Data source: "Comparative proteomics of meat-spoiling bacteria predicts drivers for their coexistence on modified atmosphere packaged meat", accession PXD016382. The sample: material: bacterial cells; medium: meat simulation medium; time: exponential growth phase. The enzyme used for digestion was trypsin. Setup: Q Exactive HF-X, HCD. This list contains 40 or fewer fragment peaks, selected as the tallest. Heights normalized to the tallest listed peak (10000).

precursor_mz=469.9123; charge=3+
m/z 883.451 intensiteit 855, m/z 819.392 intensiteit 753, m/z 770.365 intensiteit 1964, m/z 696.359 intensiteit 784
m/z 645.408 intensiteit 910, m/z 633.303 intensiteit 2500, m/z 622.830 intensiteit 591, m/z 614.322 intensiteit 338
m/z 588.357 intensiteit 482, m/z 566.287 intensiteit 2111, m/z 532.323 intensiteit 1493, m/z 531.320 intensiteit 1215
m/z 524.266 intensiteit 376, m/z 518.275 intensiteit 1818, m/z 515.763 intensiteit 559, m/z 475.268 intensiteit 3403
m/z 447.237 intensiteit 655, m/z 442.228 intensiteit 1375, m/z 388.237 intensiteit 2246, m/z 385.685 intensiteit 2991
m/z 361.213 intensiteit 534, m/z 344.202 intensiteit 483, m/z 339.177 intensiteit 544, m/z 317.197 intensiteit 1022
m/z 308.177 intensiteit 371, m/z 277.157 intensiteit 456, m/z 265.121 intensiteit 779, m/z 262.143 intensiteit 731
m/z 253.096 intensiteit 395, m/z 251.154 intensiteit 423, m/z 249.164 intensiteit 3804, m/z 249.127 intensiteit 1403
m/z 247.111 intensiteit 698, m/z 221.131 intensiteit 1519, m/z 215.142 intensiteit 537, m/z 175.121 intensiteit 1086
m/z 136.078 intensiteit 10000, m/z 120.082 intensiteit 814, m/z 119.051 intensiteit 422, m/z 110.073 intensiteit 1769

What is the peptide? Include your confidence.
1. YLTFLHDAGTNR (near certain)

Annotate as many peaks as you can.
y1 = 175.121, y4 = 447.237, y5 = 518.275, y6 = 633.303, y7 = 770.365, y7^2 = 385.685, y8 = 883.451, y8^2 = 442.228, y9^2 = 515.763, y10^2 = 566.287, y11^2 = 622.830, b2 = 277.157, y11-NH3^2 = 614.322, a2 = 249.164, internal LT = 215.142, internal TF-CO = 221.131, internal TF = 249.127, internal LH = 251.154, internal HD = 253.096, imm(H) = 110.073, imm(F) = 120.082, imm(Y) = 136.078
Likely co-fragmented peptide: GIHSFYNLSAAAR/3 at m/z 469.58, with b3 = 308.177, y3 = 317.197, y4 = 388.237, y5 = 475.268, y6 = 588.357, b7 = 819.392